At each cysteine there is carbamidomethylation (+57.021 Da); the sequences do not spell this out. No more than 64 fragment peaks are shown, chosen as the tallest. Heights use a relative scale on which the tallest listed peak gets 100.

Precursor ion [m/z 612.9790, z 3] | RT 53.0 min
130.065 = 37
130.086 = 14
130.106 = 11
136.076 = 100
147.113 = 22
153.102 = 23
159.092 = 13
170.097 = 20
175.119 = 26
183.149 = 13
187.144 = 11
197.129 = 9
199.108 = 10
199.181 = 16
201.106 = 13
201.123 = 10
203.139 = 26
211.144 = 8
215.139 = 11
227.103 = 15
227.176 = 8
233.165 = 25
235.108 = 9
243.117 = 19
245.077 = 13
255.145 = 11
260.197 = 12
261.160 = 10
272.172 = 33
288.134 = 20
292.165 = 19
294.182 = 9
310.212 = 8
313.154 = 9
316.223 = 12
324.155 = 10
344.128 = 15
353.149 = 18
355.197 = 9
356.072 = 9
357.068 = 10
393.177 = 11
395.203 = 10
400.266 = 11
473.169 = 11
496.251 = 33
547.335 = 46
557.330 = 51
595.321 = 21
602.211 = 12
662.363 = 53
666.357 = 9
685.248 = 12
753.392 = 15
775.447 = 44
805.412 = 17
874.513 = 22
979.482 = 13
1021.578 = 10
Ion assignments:
ion	m/z
y(1) +R	175.119
y(2) +P	272.172
y(3) +K	400.266
y(4) +F	547.335
y(5) +D	662.363
y(6) +I	775.447
y(7) +V	874.513
y(8) +F	1021.578
b(2) +LP	211.144
y(2)-NH3	255.145
a(2)	183.149
PMD internal	344.128
PMDE internal	473.169
PMDEE internal	602.211
Peptide call: LPMDEETFVIDFKPR (prob. 99%)
Chemical formula: C84H129N19O25S
Calculated monoisotopic mass: 1835.9128 Da
Precursor error: +1.3 ppm
Intensity explained: 29%
Cleavages seen: 9 of 14
Neutral mass: 1835.915 Da
Order not fixed by the main ion series: L1-P2, M3-T7

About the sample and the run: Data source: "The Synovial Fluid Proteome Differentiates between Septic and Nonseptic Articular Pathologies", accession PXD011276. Material from Equus caballus was analysed. The proteins were cleaved with trypsin. The spectra were recorded on Q Exactive.